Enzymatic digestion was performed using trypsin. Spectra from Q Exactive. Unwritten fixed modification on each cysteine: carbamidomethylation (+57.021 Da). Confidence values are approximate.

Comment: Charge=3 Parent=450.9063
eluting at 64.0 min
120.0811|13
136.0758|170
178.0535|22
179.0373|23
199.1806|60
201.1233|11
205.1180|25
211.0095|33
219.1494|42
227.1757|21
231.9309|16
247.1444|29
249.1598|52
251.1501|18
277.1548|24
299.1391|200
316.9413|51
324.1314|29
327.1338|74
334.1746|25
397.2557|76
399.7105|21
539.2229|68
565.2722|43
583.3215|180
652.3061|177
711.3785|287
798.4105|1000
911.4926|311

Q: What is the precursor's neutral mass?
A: In daltons, 1349.697, from (m/z − 1.00728) × 3.

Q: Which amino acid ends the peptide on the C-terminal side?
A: Lysine, symbol K.

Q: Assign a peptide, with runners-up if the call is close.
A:
1) YYLLSGAGEHLK: very strong

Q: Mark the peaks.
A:
y3 +HLK	397.2557
y5 +GE	583.3215
y7 +GA	711.3785
y8 +S	798.4105
y8^2	399.7105
y9 +L	911.4926
b2 +YY	327.1338
a2	299.1391
internal-LL-CO	199.1806
internal-LS	201.1233
internal-LL	227.1757
internal-YL-CO	249.1598
internal-HL	251.1501
internal-YL	277.1548
internal-GEH	324.1314
Imm-Y	136.0758

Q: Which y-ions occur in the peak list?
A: y3, y5, y7, y8 and y9.

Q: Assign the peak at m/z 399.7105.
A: m/z 399.7105 is identified as y8^2, representing the last 8 residues (SGAGEHLK), charge 2+.

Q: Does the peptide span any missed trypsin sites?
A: No site was missed.